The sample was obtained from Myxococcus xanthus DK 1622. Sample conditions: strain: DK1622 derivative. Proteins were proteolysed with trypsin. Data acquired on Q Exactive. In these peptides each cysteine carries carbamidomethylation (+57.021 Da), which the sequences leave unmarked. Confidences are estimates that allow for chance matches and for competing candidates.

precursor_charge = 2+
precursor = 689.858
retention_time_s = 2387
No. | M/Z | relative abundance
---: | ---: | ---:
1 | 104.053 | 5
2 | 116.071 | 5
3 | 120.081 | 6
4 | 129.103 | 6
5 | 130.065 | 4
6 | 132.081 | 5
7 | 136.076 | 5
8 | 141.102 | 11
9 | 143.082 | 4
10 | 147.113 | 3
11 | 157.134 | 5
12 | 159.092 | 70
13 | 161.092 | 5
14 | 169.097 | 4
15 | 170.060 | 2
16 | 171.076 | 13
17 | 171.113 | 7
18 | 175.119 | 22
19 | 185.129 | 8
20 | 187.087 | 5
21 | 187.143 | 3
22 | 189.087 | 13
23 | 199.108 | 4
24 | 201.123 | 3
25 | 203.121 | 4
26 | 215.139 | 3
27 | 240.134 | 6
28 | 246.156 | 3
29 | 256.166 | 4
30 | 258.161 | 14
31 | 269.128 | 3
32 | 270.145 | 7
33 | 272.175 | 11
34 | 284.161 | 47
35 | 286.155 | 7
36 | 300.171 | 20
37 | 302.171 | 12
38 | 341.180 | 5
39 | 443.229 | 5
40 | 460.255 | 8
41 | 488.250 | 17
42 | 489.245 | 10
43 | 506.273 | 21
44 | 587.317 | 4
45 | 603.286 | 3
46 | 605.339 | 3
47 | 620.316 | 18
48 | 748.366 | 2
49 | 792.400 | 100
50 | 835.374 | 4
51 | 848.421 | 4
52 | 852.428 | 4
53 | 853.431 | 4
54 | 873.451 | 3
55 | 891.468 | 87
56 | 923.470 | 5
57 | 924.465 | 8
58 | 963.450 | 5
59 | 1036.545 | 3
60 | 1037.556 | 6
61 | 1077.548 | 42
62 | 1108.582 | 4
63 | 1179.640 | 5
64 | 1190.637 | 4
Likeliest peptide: STLWVTANPYAR
Confidence in the match: 99%
Competing matches: none close
Formula: C63H95N17O18
Theoretical neutral mass: 1377.7041 Da
Share of listed intensity explained: 77%
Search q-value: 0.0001
Source protein: Alpha-2-macroglobulin (MXAN_2417, Q1D9N6)
Residues: 1404-1415
Observed mass: 1377.701 Da
Order taken from the database: S1-T2, T6-A7, P9-Y10
Matched peaks:
imm. Y: 136.08
imm. W: 159.09
a(2)+: 161.09
b(2)-H2O+: 171.08
y(1)+: 175.12
internal TL-CO: 187.14
b(2)+: 189.09
internal VT: 201.12
internal TL: 215.14
y(2)+: 246.16
internal WV-CO: 258.16
internal LW-CO: 272.18
b(3)-H2O+: 284.16
internal WV: 286.16
internal LW: 300.17
b(3)+: 302.17
a(4)+: 460.26
b(4)+: 488.25
y(4)-NH3+: 489.25
y(4)+: 506.27
b(5)+: 587.32
y(5)-NH3+: 603.29
y(5)+: 620.32
y(7)+: 792.40
b(8)+: 873.45
y(8)+: 891.47
y(9)+: 1077.55
y(10)+: 1190.64